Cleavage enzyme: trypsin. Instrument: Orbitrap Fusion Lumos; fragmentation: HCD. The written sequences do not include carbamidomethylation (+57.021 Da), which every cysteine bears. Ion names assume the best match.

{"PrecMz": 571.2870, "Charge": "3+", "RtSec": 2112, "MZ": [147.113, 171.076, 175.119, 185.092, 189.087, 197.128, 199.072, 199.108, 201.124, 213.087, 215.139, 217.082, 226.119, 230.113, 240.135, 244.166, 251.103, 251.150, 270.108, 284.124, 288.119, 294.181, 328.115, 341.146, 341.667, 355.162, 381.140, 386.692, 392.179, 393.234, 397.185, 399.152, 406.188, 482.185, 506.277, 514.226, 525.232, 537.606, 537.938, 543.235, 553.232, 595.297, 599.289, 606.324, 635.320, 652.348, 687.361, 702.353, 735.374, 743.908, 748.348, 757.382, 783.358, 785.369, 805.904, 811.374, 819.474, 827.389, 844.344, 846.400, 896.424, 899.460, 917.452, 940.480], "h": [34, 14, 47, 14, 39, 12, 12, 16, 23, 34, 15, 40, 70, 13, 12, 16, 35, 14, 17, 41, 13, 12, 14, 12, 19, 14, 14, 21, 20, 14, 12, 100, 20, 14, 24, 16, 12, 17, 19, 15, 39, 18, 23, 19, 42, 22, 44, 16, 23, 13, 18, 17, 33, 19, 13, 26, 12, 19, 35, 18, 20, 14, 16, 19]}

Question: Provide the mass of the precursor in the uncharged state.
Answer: Mass (neutral) 1710.839 Da, computed as (m/z − 1.00728) × 3.

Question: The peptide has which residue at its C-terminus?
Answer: Arginine, written R.

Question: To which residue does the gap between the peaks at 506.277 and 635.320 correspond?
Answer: The gap is 129.043, which matches glutamate (E), residue mass 129.043.

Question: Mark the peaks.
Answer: y_1 +R 175.12 | y_4 +SML 506.28 | y_5 +E 635.32 | y_6(2+) +H 386.69 | y_12(2+) 757.38 | y_13(2+) +P 805.90 | y_13(3+) 537.61 | b_2 +TP 199.11 | b_7 827.39 | b_8 +L 940.48 | b_3-H2O 294.18 | y_13(3+) isotope 537.94

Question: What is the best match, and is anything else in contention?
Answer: TPLERDDLHESMLR (99%)